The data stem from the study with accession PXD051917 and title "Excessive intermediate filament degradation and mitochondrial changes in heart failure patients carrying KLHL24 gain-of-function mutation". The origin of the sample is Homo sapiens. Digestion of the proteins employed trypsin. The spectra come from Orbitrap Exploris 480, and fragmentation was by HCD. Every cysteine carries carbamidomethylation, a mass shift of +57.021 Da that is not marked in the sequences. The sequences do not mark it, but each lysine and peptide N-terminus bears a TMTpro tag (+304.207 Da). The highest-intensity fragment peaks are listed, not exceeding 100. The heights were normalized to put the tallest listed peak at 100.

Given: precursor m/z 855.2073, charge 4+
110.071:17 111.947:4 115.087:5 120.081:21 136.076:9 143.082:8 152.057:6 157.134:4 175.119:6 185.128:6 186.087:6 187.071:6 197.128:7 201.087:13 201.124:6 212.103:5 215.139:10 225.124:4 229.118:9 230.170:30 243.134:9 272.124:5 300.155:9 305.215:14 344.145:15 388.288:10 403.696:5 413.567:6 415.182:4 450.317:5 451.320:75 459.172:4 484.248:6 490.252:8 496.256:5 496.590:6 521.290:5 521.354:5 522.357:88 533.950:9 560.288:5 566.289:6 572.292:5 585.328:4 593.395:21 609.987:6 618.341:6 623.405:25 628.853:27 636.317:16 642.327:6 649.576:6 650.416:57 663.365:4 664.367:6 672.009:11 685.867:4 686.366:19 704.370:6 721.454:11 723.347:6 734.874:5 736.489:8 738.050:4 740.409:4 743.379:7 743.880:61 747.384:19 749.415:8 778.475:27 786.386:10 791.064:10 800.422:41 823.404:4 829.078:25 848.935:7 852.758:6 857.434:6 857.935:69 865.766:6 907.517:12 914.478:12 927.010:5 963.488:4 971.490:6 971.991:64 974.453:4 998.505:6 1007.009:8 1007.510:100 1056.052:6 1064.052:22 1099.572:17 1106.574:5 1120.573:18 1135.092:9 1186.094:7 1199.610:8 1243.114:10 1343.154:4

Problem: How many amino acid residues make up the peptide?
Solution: The peptide is 25 residues long.

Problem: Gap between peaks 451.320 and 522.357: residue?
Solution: That is a gap of 71.037, so it matches alanine (A) (residue mass 71.037).

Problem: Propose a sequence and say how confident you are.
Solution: SEDSTKDDIDLDALAAEIEGAGAAK - firm, 99%

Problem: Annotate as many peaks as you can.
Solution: internal AA-CO = 115.087 | internal AA = 143.082 | internal AL-CO = 157.134 | internal AL = 185.128 | internal GAG = 186.087 | internal DA = 187.071 | internal AE = 201.087 | internal DI-CO = 201.124 | internal EI-CO = 215.139 | internal EI-H2O = 225.124 | internal DI = 229.118 | internal EI = 243.134 | internal AAE = 272.124 | internal LDA = 300.155 | tag ion = 305.215 | internal DDI = 344.145 | internal DLDA = 415.182 | y1 = 451.320 | internal DDID = 459.172 | b2 = 521.290 | y2 = 522.357 | y3 = 593.395 | b6^2 = 628.853 | b3 = 636.317 | y4 = 650.416 | internal KDD = 663.365 | b7^2 = 686.366 | y5 = 721.454 | b4 = 723.347 | b8-H2O^2 = 734.874 | b8^2 = 743.880 | y6 = 778.475 | b9^2 = 800.422 | b10-H2O^2 = 848.935 | b10^2 = 857.935 | y7 = 907.517 | b11^2 = 914.478 | b12^2 = 971.991 | b13-H2O^2 = 998.505 | b13^2 = 1007.510 | b14^2 = 1064.052 | b15^2 = 1099.572 | b16^2 = 1135.092 | b17^2 = 1199.610

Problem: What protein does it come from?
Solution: Eukaryotic translation initiation factor 5B (EIF5B, O60841), residues 9 to 33.